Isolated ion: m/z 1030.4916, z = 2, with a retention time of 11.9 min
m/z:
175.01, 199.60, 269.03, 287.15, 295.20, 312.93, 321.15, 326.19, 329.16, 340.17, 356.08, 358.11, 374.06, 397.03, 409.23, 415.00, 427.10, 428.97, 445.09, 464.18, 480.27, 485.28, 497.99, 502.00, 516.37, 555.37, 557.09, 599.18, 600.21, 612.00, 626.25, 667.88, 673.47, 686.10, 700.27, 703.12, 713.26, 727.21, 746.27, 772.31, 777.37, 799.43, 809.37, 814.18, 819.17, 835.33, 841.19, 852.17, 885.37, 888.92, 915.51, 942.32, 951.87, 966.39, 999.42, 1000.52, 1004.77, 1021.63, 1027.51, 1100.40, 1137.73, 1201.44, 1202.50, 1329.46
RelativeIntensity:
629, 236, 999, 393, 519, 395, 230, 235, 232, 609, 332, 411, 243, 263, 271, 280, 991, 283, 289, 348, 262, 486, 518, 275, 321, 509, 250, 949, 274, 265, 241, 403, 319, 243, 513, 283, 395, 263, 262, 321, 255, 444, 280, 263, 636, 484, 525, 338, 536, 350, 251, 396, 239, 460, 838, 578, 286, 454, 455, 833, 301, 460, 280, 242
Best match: SAAGASAGGTGATTGGGGATGGGGPVR
Confidence: near certain
Theoretical neutral mass: 2058.9679 Da | Backbone bonds with an ion: 14 of 26 | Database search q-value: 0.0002 | Protein match: Protein wings apart-like (wapl, Q9W517) | Protein's organism: Drosophila melanogaster | Residues whose order the peaks leave open: S1-A2, A3-G4, A7-T10, G11-A12, G17-A19, G23-V26
Assignments:
- y1, 175.01
- b4-H2O, 269.03
- b4, 287.15
- b5, 358.11
- b6-H2O, 427.10
- b6, 445.09
- y5, 485.28
- y7, 599.18
- y7+i, 600.21
- y8, 700.27
- b10-H2O, 713.26
- b12-H2O, 841.19
- y11, 885.37
- y12, 942.32
- y25^2, 951.87
- y13, 999.42
- y13+i, 1000.52
- prec-H2O^2, 1021.63
- y14, 1100.40
- y15, 1201.44
- y15+i, 1202.50
- y17, 1329.46

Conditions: The study's record names Drosophila melanogaster and Homo sapiens. The proteins were cleaved with trypsin. MS used: Orbitrap Fusion. Low-resolution MS/MS; allow 0.5 m/z on fragment masses.